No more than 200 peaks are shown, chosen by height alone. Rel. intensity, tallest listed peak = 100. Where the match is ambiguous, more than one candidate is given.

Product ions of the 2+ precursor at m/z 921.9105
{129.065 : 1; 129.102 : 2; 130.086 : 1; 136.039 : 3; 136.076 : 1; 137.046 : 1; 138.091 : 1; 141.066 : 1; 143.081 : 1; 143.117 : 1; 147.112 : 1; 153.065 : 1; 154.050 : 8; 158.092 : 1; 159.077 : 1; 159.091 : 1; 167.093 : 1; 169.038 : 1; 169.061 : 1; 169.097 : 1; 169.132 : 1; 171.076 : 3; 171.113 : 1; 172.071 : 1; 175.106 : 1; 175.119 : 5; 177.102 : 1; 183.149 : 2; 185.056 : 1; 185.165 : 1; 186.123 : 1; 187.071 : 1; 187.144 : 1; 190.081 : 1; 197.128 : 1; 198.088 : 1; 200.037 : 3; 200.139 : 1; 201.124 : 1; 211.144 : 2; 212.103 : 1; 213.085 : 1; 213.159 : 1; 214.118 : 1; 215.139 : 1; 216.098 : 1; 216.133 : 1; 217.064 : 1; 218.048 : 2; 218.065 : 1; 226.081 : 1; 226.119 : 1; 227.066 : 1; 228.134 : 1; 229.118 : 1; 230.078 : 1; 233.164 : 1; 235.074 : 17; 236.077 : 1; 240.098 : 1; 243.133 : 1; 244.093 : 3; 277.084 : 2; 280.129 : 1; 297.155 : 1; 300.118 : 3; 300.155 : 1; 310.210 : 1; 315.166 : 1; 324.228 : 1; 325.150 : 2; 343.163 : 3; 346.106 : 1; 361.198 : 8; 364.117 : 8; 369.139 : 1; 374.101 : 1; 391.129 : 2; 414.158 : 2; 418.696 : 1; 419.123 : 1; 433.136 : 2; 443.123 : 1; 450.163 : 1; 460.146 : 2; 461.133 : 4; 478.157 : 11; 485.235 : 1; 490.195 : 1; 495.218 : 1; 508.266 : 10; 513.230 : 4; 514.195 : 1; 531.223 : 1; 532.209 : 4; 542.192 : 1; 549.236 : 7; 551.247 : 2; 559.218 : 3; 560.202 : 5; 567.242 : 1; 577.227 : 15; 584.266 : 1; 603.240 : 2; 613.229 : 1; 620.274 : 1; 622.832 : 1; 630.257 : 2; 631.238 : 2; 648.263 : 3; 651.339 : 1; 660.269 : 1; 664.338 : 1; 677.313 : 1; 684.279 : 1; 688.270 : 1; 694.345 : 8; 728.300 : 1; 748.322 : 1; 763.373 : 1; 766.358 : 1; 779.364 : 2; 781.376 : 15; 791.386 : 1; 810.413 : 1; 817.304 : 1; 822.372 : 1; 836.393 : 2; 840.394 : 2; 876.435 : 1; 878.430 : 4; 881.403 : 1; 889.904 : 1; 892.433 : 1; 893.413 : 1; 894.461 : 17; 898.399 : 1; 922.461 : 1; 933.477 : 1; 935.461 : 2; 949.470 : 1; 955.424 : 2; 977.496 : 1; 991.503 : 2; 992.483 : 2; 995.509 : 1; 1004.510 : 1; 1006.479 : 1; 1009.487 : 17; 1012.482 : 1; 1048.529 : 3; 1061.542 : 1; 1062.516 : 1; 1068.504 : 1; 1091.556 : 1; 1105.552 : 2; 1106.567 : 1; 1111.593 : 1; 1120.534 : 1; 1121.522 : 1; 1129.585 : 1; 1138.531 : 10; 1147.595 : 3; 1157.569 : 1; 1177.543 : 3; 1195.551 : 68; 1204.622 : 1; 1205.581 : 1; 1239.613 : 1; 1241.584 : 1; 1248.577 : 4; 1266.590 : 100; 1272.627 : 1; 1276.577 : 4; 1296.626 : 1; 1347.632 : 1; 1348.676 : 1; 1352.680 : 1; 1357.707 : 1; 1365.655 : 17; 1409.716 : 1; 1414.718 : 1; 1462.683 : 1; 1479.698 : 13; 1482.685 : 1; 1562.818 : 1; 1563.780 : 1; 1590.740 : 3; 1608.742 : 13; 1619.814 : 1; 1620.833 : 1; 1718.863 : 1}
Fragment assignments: 1266.590 [y10], 1195.551 [y9], 235.074 [b2], 894.461 [y6], 1009.487 [y7], 1365.655 [y11], 781.376 [y5], 577.227 [b5], 1608.742 [y13], 1479.698 [y12], 478.157 [b4], 508.266 [y3], 1138.531 [y8], 361.198 [y2], 694.345 [y4], 364.117 [b3], 549.236 [a5], 175.119 [y1], 560.202 [b5-NH3], 461.133 [b4-NH3], 1248.577 [y10-H2O], 513.230 [b5-CH4SO], 300.118 [b3-CH4SO], 648.263 [b6], 343.163 [ENV internal], 244.093 [EN internal], 1177.543 [y9-H2O], 559.218 [b5-H2O], 171.076 [b2-CH4SO], 1590.740 [y13-H2O], 631.238 [b6-NH3], 277.084 [M[Oxidation]E internal], 391.129 [M[Oxidation]EN internal], 460.146 [b4-H2O], 325.150 [ENV-H2O internal], 630.257 [b6-H2O], 584.266 [b6-CH4SO], 346.106 [b3-H2O], 620.274 [a6], 217.064 [b2-H2O], 228.134 [VAG internal], 450.163 [a4], 1462.683 [y12-NH3], 226.081 [EN-H2O internal], 490.195 [M[Oxidation]ENV internal], 186.123 [NV-CO internal], 214.118 [NV internal], 817.304 [b8-NH3], 889.904 [precursor-CH4SO 2+], 229.118 [DL internal], 143.117 [VA-CO internal], 236.077 [b2 M+1], 159.077 [GE-CO internal], 159.091 [imm(W)], 158.092 [y1-NH3], 201.124 [LS internal], 187.071 [GE internal], 216.098 [EN-CO internal], 763.373 [y5-H2O], 677.313 [y4-NH3], 169.061 [GE-H2O internal], 171.113 [VA internal], 129.065 [AG internal], 218.065 [b2-H2O M+1]
Potential peptides:
  SM[Oxidation]ENVAGEDLSWFWR [99%]
Chemical formula: C82H115N21O26S; Calculated monoisotopic mass: 1841.8043 Da; Explained intensity: 76%; Bonds covered: 13 of 14; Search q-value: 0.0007; Neutral mass: 1841.806 Da; Order taken from the database: S1-M2

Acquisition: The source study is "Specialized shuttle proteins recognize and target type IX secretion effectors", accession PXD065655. Material from Flavobacterium johnsoniae was analysed. The sample: strain: CJ1827 (streptomycin-resistant derivative of ATCC 17061); material: cell lysate; medium: Casitone Yeast Extract (CYE); extract: anti-GFP co-immunoprecipitation after DSSO cross-linking. Peptides were generated by digestion with trypsin. The mass spectrometer used for acquisition was Q Exactive Plus. Note that fragments of known charge are reported as if singly charged.